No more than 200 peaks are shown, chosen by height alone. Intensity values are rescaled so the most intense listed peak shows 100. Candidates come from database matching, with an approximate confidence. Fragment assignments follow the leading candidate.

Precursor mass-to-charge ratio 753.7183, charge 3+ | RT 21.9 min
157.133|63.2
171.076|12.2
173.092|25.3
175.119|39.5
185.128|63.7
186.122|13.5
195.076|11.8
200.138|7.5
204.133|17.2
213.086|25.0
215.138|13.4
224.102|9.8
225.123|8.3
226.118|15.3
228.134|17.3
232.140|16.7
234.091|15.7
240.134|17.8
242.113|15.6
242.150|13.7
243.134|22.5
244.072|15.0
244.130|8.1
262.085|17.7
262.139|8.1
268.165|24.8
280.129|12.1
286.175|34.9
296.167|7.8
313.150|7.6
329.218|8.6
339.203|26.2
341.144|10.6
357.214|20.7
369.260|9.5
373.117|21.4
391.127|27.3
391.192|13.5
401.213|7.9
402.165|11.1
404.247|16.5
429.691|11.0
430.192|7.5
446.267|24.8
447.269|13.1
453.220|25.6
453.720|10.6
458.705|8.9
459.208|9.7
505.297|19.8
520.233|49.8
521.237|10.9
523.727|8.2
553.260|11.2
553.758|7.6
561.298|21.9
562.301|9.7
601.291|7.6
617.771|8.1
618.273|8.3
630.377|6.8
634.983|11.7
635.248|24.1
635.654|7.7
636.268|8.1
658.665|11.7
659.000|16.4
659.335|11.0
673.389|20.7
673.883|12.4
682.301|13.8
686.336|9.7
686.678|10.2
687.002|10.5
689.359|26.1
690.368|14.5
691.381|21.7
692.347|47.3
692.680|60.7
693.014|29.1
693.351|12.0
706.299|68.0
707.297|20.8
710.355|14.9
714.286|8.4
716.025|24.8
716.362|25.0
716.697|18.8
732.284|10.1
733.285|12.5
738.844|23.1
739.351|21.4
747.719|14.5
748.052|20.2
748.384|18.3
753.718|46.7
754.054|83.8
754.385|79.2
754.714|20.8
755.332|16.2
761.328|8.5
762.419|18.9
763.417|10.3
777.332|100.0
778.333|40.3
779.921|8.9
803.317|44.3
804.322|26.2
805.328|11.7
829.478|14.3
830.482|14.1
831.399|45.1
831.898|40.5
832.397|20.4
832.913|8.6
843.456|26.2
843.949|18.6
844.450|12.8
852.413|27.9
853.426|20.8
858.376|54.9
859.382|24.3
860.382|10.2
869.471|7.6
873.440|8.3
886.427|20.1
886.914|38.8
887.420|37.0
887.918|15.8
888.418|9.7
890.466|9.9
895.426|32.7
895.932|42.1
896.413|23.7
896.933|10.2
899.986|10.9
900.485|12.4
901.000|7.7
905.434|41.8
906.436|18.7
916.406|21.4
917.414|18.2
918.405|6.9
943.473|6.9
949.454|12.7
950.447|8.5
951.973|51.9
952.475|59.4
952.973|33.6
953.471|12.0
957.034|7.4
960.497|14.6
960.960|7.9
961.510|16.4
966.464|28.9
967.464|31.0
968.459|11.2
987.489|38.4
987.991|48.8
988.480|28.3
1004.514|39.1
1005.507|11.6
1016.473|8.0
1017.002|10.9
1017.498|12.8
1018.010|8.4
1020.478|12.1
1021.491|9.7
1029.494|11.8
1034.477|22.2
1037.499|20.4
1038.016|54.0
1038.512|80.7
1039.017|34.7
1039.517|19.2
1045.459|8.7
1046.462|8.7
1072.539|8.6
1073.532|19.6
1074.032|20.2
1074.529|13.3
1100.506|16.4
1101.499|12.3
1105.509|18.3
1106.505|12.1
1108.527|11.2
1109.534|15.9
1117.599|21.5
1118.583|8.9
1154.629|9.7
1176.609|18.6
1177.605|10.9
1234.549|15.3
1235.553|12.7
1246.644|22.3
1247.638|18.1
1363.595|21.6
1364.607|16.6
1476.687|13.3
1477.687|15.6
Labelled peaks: 175.12 y1 +R, 391.19 y3 +SE, 520.23 y4 +E, 706.30 y6 +AD, 777.33 y7 +A, 905.43 y8 +K, 453.22 y8++, 1034.48 y9 +E, 1105.51 y10 +A, 553.26 y10++, 1234.55 y11 +E, 1363.60 y12 +E, 682.30 y12++, 1476.69 y13 +L, 738.84 y13++, 831.40 y14++ +K[Carbamidomethyl], 895.43 y15++ +Q, 951.97 y16++ +L, 987.49 y17++ +A, 658.67 y17+++, 1038.02 y18++ +T, 692.35 y18+++, 1073.53 y19++ +A, 716.03 y19+++, 185.13 b2 +LA, 286.18 b3 +T, 357.21 b4 +A, 1154.63 b10, 1016.47 y9-H2O, 886.43 y15-H2O++, 886.91 y15-NH3++, 1029.49 y18-NH3++, 268.17 b3-H2O, 339.20 b4-H2O, 157.13 a2, 329.22 a4, 747.72 parent-H2O+++, 753.72 parent+++, 173.09 internal-AT, 200.14 internal-KA, 215.14 internal-LE-CO, 225.12 internal-LE-H2O, 226.12 internal-ATA-H2O, 242.15 internal-LQ, 243.13 internal-LE, 244.13 internal-ATA, 453.72 y8++ isotope, 521.24 y4 isotope, 553.76 y10++ isotope, 659.00 y17+++ isotope, 659.34 y17+++ 2nd isotope, 692.68 y18+++ isotope, 693.01 y18+++ 2nd isotope, 693.35 y18+++ 3rd isotope, 707.30 y6 isotope, 716.36 y19+++ isotope, 716.70 y19+++ 2nd isotope, 739.35 y13++ isotope, 748.05 parent-H2O+++ isotope, 748.38 parent-H2O+++ 2nd isotope, 754.05 parent+++ isotope, 754.39 parent+++ 2nd isotope, 754.71 parent+++ 3rd isotope, 778.33 y7 isotope, 831.90 y14++ isotope, 832.40 y14++ 2nd isotope, 887.42 y15-NH3++ isotope, 887.92 y15-NH3++ 2nd isotope, 888.42 y15-NH3++ 3rd isotope, 895.93 y15++ isotope, 906.44 y8 isotope, 952.48 y16++ isotope, 952.97 y16++ 2nd isotope, 953.47 y16++ 3rd isotope, 987.99 y17++ isotope, 1038.51 y18++ isotope, 1039.02 y18++ 2nd isotope, 1039.52 y18++ 3rd isotope, 1074.03 y19++ isotope, 1074.53 y19++ 2nd isotope, 1106.51 y10 isotope, 1235.55 y11 isotope, 1364.61 y12 isotope, 1477.69 y13 isotope
Peptide call: LATALQK[Carbamidomethyl]LEEAEKAADESER, highly likely, 90%
Molecular formula: C94H159N27O37
Error: -2.6 ppm
Explained intensity: 58%
Residues the ladder does not order: A15-D16, S18-E19

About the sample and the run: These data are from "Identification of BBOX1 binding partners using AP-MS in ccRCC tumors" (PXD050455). Sample source (organism): Homo sapiens. Experimental condition: material: cell-derived xenograft tumor; extract: HA-agarose immunoprecipitate, tryptic digest. The digest was prepared with trypsin. Tandem mass spectra were obtained on Q Exactive HF by means of HCD fragmentation.